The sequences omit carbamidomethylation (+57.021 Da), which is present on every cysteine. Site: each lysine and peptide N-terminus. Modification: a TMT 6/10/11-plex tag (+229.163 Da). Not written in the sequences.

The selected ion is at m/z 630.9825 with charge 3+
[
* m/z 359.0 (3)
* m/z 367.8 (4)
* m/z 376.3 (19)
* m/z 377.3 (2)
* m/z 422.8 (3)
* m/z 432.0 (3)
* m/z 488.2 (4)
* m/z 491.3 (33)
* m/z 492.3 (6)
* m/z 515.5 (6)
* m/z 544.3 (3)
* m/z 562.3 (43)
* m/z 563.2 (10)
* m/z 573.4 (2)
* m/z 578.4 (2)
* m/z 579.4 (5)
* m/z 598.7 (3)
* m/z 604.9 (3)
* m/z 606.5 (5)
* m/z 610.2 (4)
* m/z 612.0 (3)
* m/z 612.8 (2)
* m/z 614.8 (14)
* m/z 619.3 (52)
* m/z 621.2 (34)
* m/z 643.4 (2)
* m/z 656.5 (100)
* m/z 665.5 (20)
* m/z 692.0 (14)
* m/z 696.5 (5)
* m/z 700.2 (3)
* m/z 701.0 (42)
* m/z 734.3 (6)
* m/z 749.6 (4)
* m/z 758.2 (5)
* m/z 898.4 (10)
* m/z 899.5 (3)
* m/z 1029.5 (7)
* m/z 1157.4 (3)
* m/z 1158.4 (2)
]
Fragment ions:
367.8 y_5++
376.3 y_1
377.3 y_1 13C
491.3 y_2
492.3 y_2 13C
544.3 y_3-H2O
562.3 y_3
563.2 y_3 13C
579.4 b_8++
621.2 b_9-H2O++
656.5 b_10-H2O++
665.5 b_10++
692.0 b_11-H2O++
696.5 b_4
701.0 b_11++
734.3 y_5
758.2 b_12++
898.4 b_6
899.5 b_6 13C
1029.5 b_7
1157.4 b_8
1158.4 b_8 13C
ID: AMTYSDMQTAADK
Match confidence: confident
Monoisotopic mass: 1889.9269 Da
Backbone bonds with an ion: 7 of 12
Protein: Apoptosis-stimulating of p53 protein 2 (TP53BP2, Q13625)
Species: Homo sapiens
Neutral mass: 1889.926 Da
Residues whose order the peaks leave open: A1-Y4, S5-D6, T9-A10

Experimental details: The sample under study is from Homo sapiens. Conditions of this sample: material: cells (streptavidin-enriched proximity-labeled proteins); genotype: doxycycline-inducible AT1R-APEX overexpression; extract: biotin-streptavidin enrichment; method: TMT multiplexed labeling, Orbitrap. Cleavage enzyme: trypsin. Precursors were fragmented using CID. Low-resolution MS/MS; allow 0.5 m/z on fragment masses.